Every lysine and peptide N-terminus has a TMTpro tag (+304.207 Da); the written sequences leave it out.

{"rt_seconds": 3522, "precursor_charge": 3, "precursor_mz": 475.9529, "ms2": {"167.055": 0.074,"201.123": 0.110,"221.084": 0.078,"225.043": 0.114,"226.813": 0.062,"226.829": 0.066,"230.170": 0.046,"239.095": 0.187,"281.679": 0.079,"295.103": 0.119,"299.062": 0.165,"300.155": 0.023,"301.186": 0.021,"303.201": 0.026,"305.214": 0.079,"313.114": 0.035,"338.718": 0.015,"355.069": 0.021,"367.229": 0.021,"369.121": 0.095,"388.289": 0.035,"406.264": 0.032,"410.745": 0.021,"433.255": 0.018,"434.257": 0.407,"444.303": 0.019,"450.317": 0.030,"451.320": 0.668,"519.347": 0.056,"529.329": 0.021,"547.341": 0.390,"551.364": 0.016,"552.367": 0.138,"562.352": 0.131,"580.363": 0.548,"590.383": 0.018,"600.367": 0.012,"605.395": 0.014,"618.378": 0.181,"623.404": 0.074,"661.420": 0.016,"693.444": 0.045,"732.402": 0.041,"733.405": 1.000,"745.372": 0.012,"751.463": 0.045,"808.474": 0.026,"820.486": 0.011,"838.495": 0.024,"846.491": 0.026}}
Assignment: EIADIEK - 75%; or EIADLEK - 20%
Mass alone cannot separate the I and L versions.
Interpreted peaks for the first candidate: 281.679 -> y2-H2O++ | 300.155 -> int IAD | 305.214 -> cleaved tag | 338.718 -> y3-NH3++ | 406.264 -> a1 | 434.257 -> b1 | 451.320 -> y1 | 519.347 -> a2 | 529.329 -> b2-H2O | 547.341 -> b2 | 562.352 -> y2-H2O | 580.363 -> y2 | 590.383 -> a3 | 600.367 -> b3-H2O | 618.378 -> b3 | 693.444 -> y3 | 733.405 -> b4 | 808.474 -> y4 | 846.491 -> b5

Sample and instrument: Organism: Bdellovibrio bacteriovorus HD100. The sample: strain: HD100 and K-12 MG1655; material: cell pellet; genotype: wild type; medium: Ca/HEPES buffer. Digestion of the proteins employed trypsin. Instrument | Orbitrap Fusion Lumos.